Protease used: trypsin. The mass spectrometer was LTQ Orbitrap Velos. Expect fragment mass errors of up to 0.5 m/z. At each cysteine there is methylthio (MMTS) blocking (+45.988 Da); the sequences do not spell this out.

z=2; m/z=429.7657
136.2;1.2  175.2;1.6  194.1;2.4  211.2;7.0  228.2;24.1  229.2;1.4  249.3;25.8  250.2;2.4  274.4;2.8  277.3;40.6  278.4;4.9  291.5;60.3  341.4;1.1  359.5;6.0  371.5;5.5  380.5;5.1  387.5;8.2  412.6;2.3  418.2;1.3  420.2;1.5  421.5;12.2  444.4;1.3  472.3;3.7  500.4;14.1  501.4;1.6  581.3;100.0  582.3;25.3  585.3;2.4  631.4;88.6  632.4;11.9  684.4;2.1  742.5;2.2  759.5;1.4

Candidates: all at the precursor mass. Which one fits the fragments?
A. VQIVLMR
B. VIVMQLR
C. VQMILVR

Option C, VQMILVR.

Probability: 0.99
Annotated peaks: 631.4 is y5 | 228.2 is b2 | 500.4 is y4 | 632.4 is y5 isotope | 387.5 is y3 | 211.2 is b2-NH3 | 359.5 is b3 | 380.5 is y6^2+ | 472.3 is b4 | 274.4 is y2 | 585.3 is b5 | 742.5 is y6-NH3 | 684.4 is b6 | 175.2 is y1 | 501.4 is y4 isotope